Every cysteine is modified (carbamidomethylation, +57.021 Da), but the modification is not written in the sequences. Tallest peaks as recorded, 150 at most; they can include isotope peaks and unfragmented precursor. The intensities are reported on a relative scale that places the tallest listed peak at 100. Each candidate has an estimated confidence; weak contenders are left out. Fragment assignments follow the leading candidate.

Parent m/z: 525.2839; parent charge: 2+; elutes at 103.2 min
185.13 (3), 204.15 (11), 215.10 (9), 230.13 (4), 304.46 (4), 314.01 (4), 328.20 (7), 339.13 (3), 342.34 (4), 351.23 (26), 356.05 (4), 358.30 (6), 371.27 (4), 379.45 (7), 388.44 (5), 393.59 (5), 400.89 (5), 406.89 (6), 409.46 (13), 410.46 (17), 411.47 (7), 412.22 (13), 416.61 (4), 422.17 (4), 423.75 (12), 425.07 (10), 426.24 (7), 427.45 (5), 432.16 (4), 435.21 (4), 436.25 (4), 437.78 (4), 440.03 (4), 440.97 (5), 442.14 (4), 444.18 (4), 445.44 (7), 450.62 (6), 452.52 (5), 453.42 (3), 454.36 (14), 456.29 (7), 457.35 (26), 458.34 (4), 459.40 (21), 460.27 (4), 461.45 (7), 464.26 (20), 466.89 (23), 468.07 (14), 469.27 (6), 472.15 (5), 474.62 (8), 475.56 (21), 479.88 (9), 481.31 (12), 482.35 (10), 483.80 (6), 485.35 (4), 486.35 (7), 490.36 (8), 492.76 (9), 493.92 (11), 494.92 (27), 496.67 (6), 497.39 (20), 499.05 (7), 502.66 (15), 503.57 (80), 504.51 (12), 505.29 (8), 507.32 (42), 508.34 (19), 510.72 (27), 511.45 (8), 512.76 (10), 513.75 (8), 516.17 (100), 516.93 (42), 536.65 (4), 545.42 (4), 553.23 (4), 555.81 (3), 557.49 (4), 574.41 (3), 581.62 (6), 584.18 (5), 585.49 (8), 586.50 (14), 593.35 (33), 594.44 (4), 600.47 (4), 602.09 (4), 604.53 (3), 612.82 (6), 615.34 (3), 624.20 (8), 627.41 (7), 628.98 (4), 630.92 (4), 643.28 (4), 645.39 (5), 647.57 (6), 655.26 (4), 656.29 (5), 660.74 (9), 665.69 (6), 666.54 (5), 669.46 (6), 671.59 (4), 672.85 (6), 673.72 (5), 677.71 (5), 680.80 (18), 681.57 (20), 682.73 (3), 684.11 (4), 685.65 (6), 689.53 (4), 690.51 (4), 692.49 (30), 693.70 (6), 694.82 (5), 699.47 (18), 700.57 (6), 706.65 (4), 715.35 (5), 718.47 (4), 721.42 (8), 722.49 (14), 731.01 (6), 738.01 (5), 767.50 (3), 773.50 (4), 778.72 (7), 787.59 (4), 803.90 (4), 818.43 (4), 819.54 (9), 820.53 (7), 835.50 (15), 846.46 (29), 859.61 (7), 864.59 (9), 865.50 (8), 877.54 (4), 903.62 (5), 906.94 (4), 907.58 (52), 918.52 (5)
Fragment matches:
y2	204.15
b2	230.13
y3	351.23
b3	358.30
y8^2	454.36
b4	457.35
b4 13C	458.34
y4	464.26
precursor-H2O^2	516.17
b5	586.50
y5	593.35
y5 13C	594.44
b6-H2O	681.57
b6-H2O 13C	682.73
y6	692.49
b6	699.47
b6 13C	700.57
b7	846.46
b8	903.62
y8	907.58
Hits:
#1 (carb)-VSQVELFGK, probability 0.85
#2 another sequence or form, probability 0.15
Molecular formula: C47H76N12O15
Calculated mass: 1048.5553 Da
Matched intensity: 28%
Bond coverage: 8 of 8
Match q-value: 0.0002
Source protein: L-threonine dehydratase biosynthetic IlvA (ilvA, P37946)
Position in protein: 116-124
Organism: Bacillus subtilis
Observed mass: 1048.553 Da
Residues whose order the peaks leave open: none

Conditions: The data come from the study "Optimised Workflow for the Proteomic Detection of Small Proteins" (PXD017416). Source species: Bacillus subtilis subsp. subtilis str. 168. Conditions of this sample: strain: 168 trp+; material: cells; extract: Lys-C digest; method: LTQ Orbitrap Elite, CID. The experiment used CID for fragmentation. Expect fragment mass errors of up to 0.5 m/z.